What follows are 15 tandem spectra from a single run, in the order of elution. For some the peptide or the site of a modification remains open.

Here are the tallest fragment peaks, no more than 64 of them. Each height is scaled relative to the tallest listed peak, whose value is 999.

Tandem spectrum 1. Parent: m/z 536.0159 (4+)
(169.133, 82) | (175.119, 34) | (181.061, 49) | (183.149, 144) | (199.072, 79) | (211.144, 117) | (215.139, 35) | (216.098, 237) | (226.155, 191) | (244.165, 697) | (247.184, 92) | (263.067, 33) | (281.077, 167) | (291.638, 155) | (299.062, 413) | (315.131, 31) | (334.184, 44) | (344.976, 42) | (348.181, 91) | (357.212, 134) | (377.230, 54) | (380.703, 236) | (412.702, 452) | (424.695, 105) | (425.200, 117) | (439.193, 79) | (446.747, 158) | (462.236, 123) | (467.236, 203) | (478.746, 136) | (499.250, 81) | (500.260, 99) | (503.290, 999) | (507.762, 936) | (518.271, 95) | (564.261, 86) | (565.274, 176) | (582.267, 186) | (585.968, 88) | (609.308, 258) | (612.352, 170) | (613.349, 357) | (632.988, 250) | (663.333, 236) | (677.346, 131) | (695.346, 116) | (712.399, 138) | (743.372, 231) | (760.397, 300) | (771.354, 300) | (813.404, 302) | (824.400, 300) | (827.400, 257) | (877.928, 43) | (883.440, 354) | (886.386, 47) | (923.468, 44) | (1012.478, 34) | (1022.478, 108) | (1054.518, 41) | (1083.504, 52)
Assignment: NEAAC[Carbamidomethyl]RLPVDARPC[Carbamidomethyl]TGQPK via the M+1 peak, strong
Peak labels: 244.165 is y2, 507.762 is y9++, 565.274 is y10++, 663.333 is y12++, 609.308 is y16+++, 632.988 is y17+++, 315.131 is b3, 226.155 is y2-H2O, 499.250 is y9-NH3++, 216.098 is a2

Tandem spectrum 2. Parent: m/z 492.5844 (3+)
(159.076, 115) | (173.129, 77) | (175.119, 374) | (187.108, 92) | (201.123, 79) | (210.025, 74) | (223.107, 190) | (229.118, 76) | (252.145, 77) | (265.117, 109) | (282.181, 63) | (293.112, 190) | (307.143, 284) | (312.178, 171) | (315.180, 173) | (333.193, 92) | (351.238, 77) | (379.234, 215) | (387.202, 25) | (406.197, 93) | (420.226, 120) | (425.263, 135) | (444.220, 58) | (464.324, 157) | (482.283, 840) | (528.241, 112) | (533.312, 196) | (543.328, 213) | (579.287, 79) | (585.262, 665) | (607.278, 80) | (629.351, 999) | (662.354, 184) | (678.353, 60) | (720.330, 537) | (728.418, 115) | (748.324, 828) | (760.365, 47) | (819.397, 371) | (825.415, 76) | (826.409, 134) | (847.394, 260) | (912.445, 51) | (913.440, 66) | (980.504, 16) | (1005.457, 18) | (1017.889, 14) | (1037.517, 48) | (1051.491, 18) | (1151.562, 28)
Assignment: [Delta:H(2)C(2)]-DRTEGYVFGLHR, weak
Peak labels: 175.119 is y1, 312.178 is y2, 425.263 is y3, 482.283 is y4, 629.351 is y5, 315.180 is y5++, 728.418 is y6, 528.241 is b4, 585.262 is b5, 748.324 is b6, 847.394 is b7, 1051.491 is b9, 720.330 is a6, 819.397 is a7, 444.220 is int RTEG

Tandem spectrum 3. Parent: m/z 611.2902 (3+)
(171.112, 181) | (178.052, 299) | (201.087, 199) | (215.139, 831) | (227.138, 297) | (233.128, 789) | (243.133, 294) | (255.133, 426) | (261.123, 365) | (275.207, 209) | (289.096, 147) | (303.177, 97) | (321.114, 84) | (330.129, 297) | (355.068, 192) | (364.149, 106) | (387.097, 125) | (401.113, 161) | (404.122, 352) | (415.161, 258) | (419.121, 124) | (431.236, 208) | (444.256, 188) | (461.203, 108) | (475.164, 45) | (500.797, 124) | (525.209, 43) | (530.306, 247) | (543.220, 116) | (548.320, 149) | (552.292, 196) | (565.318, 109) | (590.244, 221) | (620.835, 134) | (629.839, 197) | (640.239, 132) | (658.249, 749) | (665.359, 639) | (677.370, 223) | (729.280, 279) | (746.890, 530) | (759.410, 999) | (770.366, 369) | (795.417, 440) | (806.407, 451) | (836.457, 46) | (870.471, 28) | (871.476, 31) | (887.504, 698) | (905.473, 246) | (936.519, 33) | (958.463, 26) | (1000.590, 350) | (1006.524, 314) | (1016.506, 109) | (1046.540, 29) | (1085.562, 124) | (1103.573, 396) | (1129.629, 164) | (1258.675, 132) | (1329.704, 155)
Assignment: [Delta:H(2)C(2)]-IDC[Carbamidomethyl]QDAPTVEEC[Carbamidomethyl]IKK, strong
Peak labels: 275.207 is y2, 548.320 is y4, 677.370 is y5, 806.407 is y6, 905.473 is y7, 1006.524 is y8, 1103.573 is y9, 552.292 is y9++, 255.133 is b2, 415.161 is b3, 543.220 is b4, 658.249 is b5, 729.280 is b6, 1085.562 is y9-H2O, 525.209 is b4-H2O, 640.239 is b5-H2O, 227.138 is a2, 401.113 is int EEC[Carbamidomethyl]-H2O, 404.122 is int DC[Carbamidomethyl]Q, 419.121 is int EEC[Carbamidomethyl]

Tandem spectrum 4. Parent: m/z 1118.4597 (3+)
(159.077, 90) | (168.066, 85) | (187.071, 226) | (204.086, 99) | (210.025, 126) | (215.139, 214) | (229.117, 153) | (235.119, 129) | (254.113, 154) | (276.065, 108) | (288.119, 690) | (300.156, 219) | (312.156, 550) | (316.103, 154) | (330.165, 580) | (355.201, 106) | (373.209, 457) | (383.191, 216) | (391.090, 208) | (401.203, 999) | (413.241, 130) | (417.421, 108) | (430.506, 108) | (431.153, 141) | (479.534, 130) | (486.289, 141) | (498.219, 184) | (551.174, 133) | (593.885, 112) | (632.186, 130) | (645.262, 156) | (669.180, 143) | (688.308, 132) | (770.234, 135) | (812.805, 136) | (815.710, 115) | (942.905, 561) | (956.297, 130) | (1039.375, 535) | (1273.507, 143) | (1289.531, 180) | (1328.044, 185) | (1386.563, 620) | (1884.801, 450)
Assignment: LTDAIDATC[Carbamidomethyl]DDYDPSSINPHIAHC[Carbamidomethyl]C[Carbamidomethyl]NQSY, strong
Peak labels: 1039.375 is y8, 1289.531 is y10, 645.262 is y10++, 1386.563 is y11, 1884.801 is y16, 942.905 is y16++, 215.139 is b2, 330.165 is b3, 401.203 is b4, 312.156 is b3-H2O, 383.191 is b4-H2O, 373.209 is a4, 159.077 is int DA-CO, 187.071 is int DA, 229.117 is int ID, 235.119 is int PH, 276.065 is int C[Carbamidomethyl]D, 288.119 is int TDA, 300.156 is int DAI, 391.090 is int C[Carbamidomethyl]DD

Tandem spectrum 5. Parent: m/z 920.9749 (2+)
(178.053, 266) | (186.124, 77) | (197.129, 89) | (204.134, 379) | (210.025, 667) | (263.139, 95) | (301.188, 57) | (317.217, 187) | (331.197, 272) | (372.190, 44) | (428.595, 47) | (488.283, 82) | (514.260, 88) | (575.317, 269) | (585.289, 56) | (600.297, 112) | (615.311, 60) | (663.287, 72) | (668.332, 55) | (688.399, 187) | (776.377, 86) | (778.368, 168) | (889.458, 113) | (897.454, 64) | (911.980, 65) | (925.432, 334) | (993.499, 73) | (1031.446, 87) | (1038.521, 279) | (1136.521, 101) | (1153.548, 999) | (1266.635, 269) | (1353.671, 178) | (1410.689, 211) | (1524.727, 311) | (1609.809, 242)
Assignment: unidentified

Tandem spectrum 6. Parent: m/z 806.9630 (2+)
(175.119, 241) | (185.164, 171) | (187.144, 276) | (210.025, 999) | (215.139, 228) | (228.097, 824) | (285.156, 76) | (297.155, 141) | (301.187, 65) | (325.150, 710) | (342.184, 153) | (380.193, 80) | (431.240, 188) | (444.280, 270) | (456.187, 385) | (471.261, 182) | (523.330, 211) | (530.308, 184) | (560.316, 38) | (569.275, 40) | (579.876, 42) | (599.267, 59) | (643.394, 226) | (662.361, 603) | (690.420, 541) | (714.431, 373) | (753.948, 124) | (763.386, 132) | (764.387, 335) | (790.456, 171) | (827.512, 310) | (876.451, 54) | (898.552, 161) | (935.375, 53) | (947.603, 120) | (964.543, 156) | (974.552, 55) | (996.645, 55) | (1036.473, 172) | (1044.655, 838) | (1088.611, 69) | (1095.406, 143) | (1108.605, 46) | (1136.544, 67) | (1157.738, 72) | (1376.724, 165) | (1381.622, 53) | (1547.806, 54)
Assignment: [Delta:H(2)C(2)]-SNPMLPPHVVLAIAK, weak
Peak labels: 947.603 is y9, 1044.655 is y10, 1157.738 is y11, 228.097 is b2, 325.150 is b3, 456.187 is b4, 569.275 is b5, 763.386 is b7, 297.155 is a3, 342.184 is int PML, 431.240 is int PPHV, 530.308 is int PPHVV, 643.394 is int PPHVVL

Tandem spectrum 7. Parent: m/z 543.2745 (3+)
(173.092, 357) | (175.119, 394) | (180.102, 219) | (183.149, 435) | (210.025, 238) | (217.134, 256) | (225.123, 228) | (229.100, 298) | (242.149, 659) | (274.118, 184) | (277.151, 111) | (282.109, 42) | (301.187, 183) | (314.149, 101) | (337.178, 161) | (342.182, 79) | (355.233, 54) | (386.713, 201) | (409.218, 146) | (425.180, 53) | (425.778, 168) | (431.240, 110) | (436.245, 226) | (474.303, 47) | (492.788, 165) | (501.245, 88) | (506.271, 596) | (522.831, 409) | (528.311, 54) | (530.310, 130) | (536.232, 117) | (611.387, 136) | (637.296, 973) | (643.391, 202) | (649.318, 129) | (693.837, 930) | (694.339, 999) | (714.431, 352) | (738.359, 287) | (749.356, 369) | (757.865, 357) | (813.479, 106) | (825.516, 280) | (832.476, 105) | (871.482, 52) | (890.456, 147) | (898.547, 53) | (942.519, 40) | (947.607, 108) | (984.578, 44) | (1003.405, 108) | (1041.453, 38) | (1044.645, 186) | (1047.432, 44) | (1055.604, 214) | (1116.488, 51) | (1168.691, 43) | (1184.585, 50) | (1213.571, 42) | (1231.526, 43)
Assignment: IQLPITSDMTPSFR, carrying a sodium ion in place of a proton (+21.982 Da) at an undetermined site, strong
Peak labels: 175.119 is y1, 409.218 is y3, 506.271 is y4, 738.359 is y6, 637.296 is y11++, 693.837 is y12++, 757.865 is y13++, 242.149 is b2, 355.233 is b3, 890.456 is b8, 749.356 is y13-NH3++, 225.123 is b2-NH3, 536.232 is int PITSD[Cation:Na], 694.339 is y12++ isotope

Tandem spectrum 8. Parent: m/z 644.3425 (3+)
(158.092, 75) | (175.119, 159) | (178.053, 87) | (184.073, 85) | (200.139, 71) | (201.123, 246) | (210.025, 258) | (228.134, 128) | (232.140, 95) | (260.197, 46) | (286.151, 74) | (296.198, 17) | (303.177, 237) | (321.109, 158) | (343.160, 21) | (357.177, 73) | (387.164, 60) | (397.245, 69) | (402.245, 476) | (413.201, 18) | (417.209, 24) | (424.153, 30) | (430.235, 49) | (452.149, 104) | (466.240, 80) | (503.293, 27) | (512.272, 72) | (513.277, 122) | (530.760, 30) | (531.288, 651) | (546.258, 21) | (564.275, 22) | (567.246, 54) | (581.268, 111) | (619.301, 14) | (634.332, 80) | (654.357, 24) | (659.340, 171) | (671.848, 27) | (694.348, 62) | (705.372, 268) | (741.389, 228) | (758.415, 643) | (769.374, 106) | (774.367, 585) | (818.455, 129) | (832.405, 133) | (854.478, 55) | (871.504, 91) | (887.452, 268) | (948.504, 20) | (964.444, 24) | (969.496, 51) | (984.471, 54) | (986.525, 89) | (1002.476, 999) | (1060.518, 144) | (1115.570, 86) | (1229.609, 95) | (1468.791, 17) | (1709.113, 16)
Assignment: DLKYFDLYINLEVAGR via the M+2 peak, very strong
Peak labels: 175.119 is y1, 232.140 is y2, 303.177 is y3, 402.245 is y4, 531.288 is y5, 758.415 is y7, 871.504 is y8, 705.372 is y12++, 158.092 is y1-NH3, 286.151 is y3-NH3, 513.277 is y5-H2O, 741.389 is y7-NH3, 854.478 is y8-NH3, 201.123 is a2, 200.139 is int IN-CO, 228.134 is int IN, 357.177 is int NLE

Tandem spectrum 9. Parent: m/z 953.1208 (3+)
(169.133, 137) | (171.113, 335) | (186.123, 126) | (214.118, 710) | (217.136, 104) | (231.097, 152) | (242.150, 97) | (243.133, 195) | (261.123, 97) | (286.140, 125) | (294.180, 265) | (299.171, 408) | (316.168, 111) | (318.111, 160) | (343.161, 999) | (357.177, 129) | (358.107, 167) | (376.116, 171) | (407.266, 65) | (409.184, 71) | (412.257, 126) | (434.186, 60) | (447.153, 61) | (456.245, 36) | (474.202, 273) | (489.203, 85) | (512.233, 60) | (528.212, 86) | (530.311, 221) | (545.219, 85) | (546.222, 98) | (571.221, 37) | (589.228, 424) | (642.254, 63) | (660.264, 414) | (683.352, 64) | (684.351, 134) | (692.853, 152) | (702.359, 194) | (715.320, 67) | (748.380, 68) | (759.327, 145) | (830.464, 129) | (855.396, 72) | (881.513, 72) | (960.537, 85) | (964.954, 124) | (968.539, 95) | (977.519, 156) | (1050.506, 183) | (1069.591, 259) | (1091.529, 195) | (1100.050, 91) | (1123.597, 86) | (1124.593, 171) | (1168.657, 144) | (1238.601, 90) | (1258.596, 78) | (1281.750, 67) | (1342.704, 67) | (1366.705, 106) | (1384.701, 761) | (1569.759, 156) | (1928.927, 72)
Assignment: [Carbamyl]-GLEMDAVAVTEEGQPYFFKGDHVFK, strong
Peak labels: 294.180 is y2, 530.311 is y4, 702.359 is y6, 830.464 is y7, 977.519 is y8, 1124.593 is y9, 1384.701 is y11, 692.853 is y11++, 1569.759 is y13, 1928.927 is y16, 964.954 is y16++, 214.118 is b2, 343.161 is b3, 474.202 is b4, 589.228 is b5, 660.264 is b6, 759.327 is b7, 684.351 is y6-H2O, 1366.705 is y11-H2O, 748.380 is y12-NH3++, 571.221 is b5-H2O, 642.254 is b6-H2O, 186.123 is a2, 171.113 is int AV, 231.097 is int TE, 242.150 is int AVA, 243.133 is int LE, 261.123 is int PY, 286.140 is int DAV, 318.111 is int MDA, 357.177 is int DAVA, 358.107 is int EMD-H2O, 376.116 is int EMD, 409.184 is int GDHV, 447.153 is int EMDA, 489.203 is int LEMD, 683.352 is int PYFFK

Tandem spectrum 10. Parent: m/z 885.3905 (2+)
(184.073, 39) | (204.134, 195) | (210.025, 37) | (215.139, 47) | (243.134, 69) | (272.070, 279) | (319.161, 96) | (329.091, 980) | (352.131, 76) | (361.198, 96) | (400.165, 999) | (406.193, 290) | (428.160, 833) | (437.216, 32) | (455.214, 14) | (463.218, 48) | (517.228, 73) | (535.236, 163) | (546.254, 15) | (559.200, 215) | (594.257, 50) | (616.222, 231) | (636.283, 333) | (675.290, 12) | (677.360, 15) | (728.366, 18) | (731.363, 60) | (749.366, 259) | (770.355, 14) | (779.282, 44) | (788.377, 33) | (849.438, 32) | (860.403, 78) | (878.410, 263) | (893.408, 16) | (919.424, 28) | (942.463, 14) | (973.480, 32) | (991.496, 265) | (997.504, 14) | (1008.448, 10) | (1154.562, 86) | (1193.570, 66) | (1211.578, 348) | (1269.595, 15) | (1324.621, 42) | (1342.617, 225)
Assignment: C[Carbamidomethyl]Q[Ammonia-loss]GVMGYLELTESDGK, moderate
Peak labels: 204.134 is y2, 319.161 is y3, 406.193 is y4, 535.236 is y5, 636.283 is y6, 749.366 is y7, 878.410 is y8, 991.496 is y9, 1154.562 is y10, 1211.578 is y11, 1342.617 is y12, 272.070 is b2, 329.091 is b3, 428.160 is b4, 559.200 is b5, 616.222 is b6, 779.282 is b7, 517.228 is y5-H2O, 731.363 is y7-H2O, 860.403 is y8-H2O, 973.480 is y9-H2O, 1193.570 is y11-H2O, 400.165 is a4, 215.139 is int LT, 243.134 is int LE, 352.131 is int MGY, 463.218 is int GYLE

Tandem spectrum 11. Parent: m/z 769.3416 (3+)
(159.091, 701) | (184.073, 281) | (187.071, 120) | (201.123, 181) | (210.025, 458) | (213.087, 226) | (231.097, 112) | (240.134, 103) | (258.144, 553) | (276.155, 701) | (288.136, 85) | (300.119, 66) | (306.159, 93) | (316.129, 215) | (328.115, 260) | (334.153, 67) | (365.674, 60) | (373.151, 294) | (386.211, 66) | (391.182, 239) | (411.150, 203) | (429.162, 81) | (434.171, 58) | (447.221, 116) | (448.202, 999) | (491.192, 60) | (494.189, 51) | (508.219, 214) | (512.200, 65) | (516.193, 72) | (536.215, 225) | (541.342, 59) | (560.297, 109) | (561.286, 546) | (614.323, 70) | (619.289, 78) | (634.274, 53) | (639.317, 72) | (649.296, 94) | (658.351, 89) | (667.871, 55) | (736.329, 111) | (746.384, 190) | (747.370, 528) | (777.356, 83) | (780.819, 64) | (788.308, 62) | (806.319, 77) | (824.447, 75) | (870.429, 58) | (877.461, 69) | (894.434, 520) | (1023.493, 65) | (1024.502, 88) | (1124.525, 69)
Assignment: EGFGYLSPDDTTEFWLGN[Deamidated]EK, strong
Peak labels: 276.155 is y2, 391.182 is y3, 448.202 is y4, 561.286 is y5, 747.370 is y6, 894.434 is y7, 1124.525 is y9, 187.071 is b2, 258.144 is y2-H2O, 365.674 is y6-NH3++, 316.129 is b3-H2O, 373.151 is b4-H2O, 536.215 is b5-H2O, 649.296 is b6-H2O, 736.329 is b7-H2O, 201.123 is int LS, 213.087 is int PD, 231.097 is int TE, 300.119 is int SPD, 306.159 is int FW-CO, 328.115 is int PDD, 334.153 is int FW, 429.162 is int PDDT, 159.091 is W immonium

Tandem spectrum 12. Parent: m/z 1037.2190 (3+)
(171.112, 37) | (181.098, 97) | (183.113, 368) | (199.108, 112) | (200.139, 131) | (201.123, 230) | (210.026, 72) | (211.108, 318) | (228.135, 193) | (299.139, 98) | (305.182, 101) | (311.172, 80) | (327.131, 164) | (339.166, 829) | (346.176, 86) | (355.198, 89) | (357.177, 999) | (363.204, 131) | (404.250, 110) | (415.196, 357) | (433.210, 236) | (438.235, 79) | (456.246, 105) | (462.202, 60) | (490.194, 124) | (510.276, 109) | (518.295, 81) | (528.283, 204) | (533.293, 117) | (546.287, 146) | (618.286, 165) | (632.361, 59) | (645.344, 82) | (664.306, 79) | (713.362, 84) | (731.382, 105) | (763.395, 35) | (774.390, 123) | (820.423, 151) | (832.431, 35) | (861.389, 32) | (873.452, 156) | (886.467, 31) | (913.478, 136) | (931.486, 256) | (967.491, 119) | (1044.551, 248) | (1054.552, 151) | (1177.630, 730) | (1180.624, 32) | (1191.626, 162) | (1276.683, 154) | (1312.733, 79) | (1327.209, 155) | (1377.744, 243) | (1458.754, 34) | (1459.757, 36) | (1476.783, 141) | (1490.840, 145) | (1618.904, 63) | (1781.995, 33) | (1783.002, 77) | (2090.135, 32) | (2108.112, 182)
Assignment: EVQVPTFSIPNDYKLTVPLFGMVEVSAK via the M+1 peak, very strong
Peak labels: 305.182 is y3, 404.250 is y4, 533.293 is y5, 632.361 is y6, 763.395 is y7, 820.423 is y8, 967.491 is y9, 1177.630 is y11, 1276.683 is y12, 1377.744 is y13, 1490.840 is y14, 1781.995 is y16, 2108.112 is y19, 1054.552 is y19++, 1327.209 is y24++, 357.177 is b3, 456.246 is b4, 200.139 is y2-H2O, 211.108 is b2-H2O, 339.166 is b3-H2O, 438.235 is b4-H2O, 201.123 is a2, 171.112 is int PT-CO, 181.098 is int PT-H2O, 199.108 is int PT, 228.135 is int VQ, 327.131 is int PND, 346.176 is int PTF, 433.210 is int PTFS, 490.194 is int PNDY, 618.286 is int PNDYK, 645.344 is int PLFGMV, 1783.002 is y16 isotope

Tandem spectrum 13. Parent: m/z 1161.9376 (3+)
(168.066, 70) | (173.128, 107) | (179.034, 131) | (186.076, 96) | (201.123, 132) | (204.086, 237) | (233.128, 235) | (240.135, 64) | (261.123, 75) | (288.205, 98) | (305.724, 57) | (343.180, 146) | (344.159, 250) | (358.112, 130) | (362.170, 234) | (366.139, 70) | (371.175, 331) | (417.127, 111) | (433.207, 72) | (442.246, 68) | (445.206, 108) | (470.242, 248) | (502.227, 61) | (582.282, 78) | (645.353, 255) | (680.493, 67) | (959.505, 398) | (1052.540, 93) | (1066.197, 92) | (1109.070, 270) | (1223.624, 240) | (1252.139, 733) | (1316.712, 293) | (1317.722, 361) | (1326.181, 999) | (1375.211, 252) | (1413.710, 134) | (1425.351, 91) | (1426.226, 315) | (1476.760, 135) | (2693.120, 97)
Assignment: SLAPYTTVFGTQLADATATVRAEVMKDVEELR via the M+1 peak, strong
Peak labels: 288.205 is y2, 645.353 is y5, 959.505 is y17++, 1052.540 is y19++, 1109.070 is y20++, 1223.624 is y22++, 1252.139 is y23++, 1375.211 is y25++, 201.123 is b2, 173.128 is a2, 344.159 is int PYT-H2O, 362.170 is int PYT, 433.207 is int APYT

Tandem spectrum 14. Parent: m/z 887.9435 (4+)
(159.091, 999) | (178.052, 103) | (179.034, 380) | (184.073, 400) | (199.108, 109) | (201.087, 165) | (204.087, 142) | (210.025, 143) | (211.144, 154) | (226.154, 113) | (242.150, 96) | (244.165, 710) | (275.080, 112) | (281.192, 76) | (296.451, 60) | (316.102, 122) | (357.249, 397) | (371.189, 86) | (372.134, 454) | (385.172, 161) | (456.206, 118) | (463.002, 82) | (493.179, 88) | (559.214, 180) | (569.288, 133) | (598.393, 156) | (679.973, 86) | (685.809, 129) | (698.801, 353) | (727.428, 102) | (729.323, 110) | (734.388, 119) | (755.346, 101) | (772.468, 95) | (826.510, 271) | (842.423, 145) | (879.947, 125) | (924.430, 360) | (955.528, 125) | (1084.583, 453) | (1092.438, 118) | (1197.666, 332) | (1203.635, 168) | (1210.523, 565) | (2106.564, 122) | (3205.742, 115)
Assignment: AEGTEKTDTYNWLLC[Carbamidomethyl]PTGEALIEEVELQLPK via the M+1 peak, strong
Peak labels: 244.165 is y2, 357.249 is y3, 598.393 is y5, 727.428 is y6, 826.510 is y7, 955.528 is y8, 1084.583 is y9, 1197.666 is y10, 201.087 is b2, 1210.523 is b11, 698.801 is b12++, 755.346 is b13++, 226.154 is y2-H2O, 199.108 is int PT, 211.144 is int LP, 242.150 is int LQ, 371.189 is int ELQ, 385.172 is int PTGE, 456.206 is int PTGEA, 569.288 is int PTGEAL, 159.091 is W immonium

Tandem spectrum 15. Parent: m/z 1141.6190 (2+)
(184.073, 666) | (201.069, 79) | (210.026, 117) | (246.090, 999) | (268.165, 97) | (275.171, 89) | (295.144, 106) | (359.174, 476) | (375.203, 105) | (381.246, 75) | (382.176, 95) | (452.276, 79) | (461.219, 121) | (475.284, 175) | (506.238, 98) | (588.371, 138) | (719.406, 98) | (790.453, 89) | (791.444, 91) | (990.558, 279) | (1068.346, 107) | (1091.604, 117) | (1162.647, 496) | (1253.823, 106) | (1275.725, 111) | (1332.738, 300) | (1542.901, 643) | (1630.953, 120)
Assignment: MNIFFSPLGIATSLAMLSLGAK, very strong
Peak labels: 275.171 is y3, 475.284 is y5, 588.371 is y6, 719.406 is y7, 790.453 is y8, 990.558 is y10, 1091.604 is y11, 1162.647 is y12, 1275.725 is y13, 1332.738 is y14, 1542.901 is y16, 246.090 is b2, 359.174 is b3, 506.238 is b4, 268.165 is int PLG, 295.144 is int FF, 375.203 is int NIF, 381.246 is int PLGI, 382.176 is int FFS

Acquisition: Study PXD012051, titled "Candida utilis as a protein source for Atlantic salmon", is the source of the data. Sampled organism(s): Salmo salar. Conditions of this sample: material: blood plasma. Proteins were cut into peptides with trypsin. The instrument used was Q Exactive.